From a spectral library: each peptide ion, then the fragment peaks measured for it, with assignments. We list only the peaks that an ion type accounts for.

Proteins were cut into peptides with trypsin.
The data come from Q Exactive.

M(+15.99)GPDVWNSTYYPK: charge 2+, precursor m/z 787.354
	244.165(100) y(2)
	1058.493(80) y(8)
	872.414(46) y(7)
	213.087(36) PD internal
	129.102(36) y(1)-H2O
	407.228(36) y(3)
	136.076(35) immonium Y
	147.113(29) y(1)
	417.144(28) b(4)
	758.373(27) y(6)
	452.214(21) b(5)-CH4SO
	205.064(19) b(2)
	177.069(19) a(2)
	1157.562(18) y(9)
	488.218(18) a(5)
	226.155(16) y(2)-H2O
	353.145(15) b(4)-CH4SO
	1272.591(14) y(10)
	312.155(14) PDV internal
	130.084(13) y(1)-NH3
	301.130(12) WN internal
	516.212(12) b(5)
	270.108(11) GPD internal
	1369.641(9) y(11)
	671.341(8) y(5)
	570.293(8) y(4)
	185.092(8) PD-CO internal
	638.292(7) b(6)-CH4SO
	466.194(7) NSTY internal
	399.133(6) b(4)-H2O
	1426.657(6) y(12)
Est. probability: 0.99

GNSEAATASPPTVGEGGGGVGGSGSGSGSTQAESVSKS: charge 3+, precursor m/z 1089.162
	2477.140(100) y(29)
	1569.699(32) y(18)
	2459.125(22) y(29)-H2O
	507.277(17) y(5)
	771.324(17) b(9)-H2O
	321.177(16) y(3)
	1080.519(15) y(11)
	2082.916(15) y(25)
	1224.571(15) y(13)
	1368.625(13) y(15)
	707.357(12) y(7)
	684.294(10) b(8)-H2O
	636.320(9) y(6)
	2564.173(8) y(30)
	789.338(8) b(9)
	1311.601(8) y(14)
	1512.677(8) y(17)
	1896.859(7) y(23)
	1455.660(7) y(16)
	581.294(7) PPTVGE internal
	936.465(7) y(9)
	234.145(6) y(2)
	395.229(6) PPTV internal
	1190.547(6) y(28)++
	835.417(6) y(8)
	420.245(6) y(4)
	613.256(5) b(7)-H2O
	1183.553(5) b(13)
	513.195(5) b(6)-NH3
	1023.493(5) y(10)
	353.180(4) ASPP internal
	1551.689(4) y(18)-H2O
	315.165(4) AATA internal
	441.173(4) b(5)-H2O
Est. probability: 0.99

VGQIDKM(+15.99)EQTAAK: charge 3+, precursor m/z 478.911
	129.102(100) a(2)
	1271.658(67) y(12)-CH4SO
	1335.657(59) y(12)
	1037.494(50) y(9)
	147.113(36) y(1)
	1150.576(34) y(10)
	922.465(31) y(8)
	730.374(30) y(7)-CH4SO
	157.098(26) b(2)
	130.087(26) y(1)-NH3
	218.150(26) y(2)
	101.071(24) immonium Q
	647.336(23) y(6)
	858.466(22) y(8)-CH4SO
	390.234(22) y(4)
	794.371(21) y(7)
	1086.578(20) y(10)-CH4SO
	1261.616(19) y(11)-NH3
	973.497(17) y(9)-CH4SO
	285.155(16) b(3)
	289.187(16) y(3)
	244.129(12) TAA internal
	226.118(11) TAA-H2O internal
	200.139(10) y(2)-H2O
	501.268(7) y(5)-NH3
	299.172(7) GQI internal
Est. probability: 0.99

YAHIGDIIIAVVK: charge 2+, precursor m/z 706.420
	372.167(100) b(3)
	110.071(87) immonium H
	136.076(53) immonium Y
	147.111(50) y(1)
	927.588(42) y(9)
	512.329(31) y(10)-NH3++
	1177.730(30) y(11)
	883.464(28) b(8)
	246.180(25) y(2)
	207.112(24) a(2)
Est. probability: 0.99

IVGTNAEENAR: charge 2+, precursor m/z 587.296
	86.097(100) immonium L/I
	185.165(93) a(2)
	961.434(89) y(9)
	689.322(27) y(6)
	175.119(24) y(1)
	618.286(23) y(5)
	213.160(21) b(2)
	803.359(19) y(7)
	1060.502(18) y(10)
	489.243(15) y(4)
	904.409(9) y(8)
	943.420(8) y(9)-H2O
	472.214(7) y(4)-NH3
	102.055(7) immonium E
	521.751(7) y(10)-H2O++
	270.181(5) b(3)
Est. probability: 0.99

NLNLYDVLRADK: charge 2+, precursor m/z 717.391
	228.134(100) b(2)
	341.218(83) LNL internal
	200.139(64) a(2)
	979.520(49) y(8)
	129.102(40) y(1)-H2O
	1206.649(37) y(10)
	816.458(29) y(7)
	342.178(21) b(3)
	1092.607(21) y(9)
	701.432(21) y(6)
	136.075(19) immonium Y
	147.113(18) y(1)
	130.084(11) y(1)-NH3
	489.278(10) y(4)
	211.108(9) b(2)-NH3
	1189.621(8) y(10)-NH3
	325.151(8) b(3)-NH3
	455.262(6) b(4)
	602.367(6) y(5)
Est. probability: 0.99